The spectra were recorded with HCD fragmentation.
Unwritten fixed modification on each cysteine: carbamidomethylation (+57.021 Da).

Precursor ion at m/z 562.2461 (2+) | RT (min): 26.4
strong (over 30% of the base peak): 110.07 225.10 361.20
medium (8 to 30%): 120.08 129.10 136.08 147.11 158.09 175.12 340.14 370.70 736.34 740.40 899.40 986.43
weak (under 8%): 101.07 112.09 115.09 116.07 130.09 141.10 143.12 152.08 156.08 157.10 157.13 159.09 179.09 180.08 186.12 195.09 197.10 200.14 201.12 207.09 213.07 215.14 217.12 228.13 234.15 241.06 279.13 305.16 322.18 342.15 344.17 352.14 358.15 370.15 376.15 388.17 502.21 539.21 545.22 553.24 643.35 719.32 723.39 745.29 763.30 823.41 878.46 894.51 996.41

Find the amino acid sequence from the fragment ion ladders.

For the precursor at m/z 562.2461 in charge state 2+, the neutral mass is 1122.478 Da.

For the y series, read from the C-terminus and start from water plus a proton (19.018):
y1 175.12: +156.10 = R
y2 361.20: +186.08 = W
y 736.34: +375.14 = residues not identified by this step
y 899.40: +163.06 = Y
y 986.43: +87.03 = S
Subtracting the last y ion from MH+: 137.05 = H

For the b series, read from the N-terminus and start from a proton (1.007):
b2 225.10: +224.09 = possibly H + S (order not shown)
b3 388.17: +163.07 = Y
b 763.30: +375.13 = residues not identified by this step
Difference between MH+ less water and the last b ion: 342.17 = possibly R + W (order not shown)

Putting the steps together: HSY<375.13>WR. This is not a full sequence.

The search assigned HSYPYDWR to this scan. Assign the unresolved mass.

PYD accounts for the 375.13 gap (calc. 375.143).
The whole peptide comes to 1122.488 Da, against 1122.478 measured.

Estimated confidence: 0.90
Ion assignments: immonium H = 110.07, immonium R-NH3 = 112.09, immonium Y = 136.08, y1-NH3+ = 158.09, immonium W = 159.09, y1+ = 175.12, a2+ = 197.10, b2-H2O+ = 207.09, b2+ = 225.10, y2-NH3+ = 344.17, y2+ = 361.20, b3-H2O+ = 370.15, int. PYD = 376.15, b3+ = 388.17, int. YPYD = 539.21, precursor-H2O++ = 553.24, y5-NH3+ = 719.32, y5+ = 736.34, b6-H2O+ = 745.29, b6+ = 763.30, y6+ = 899.40, y7+ = 986.43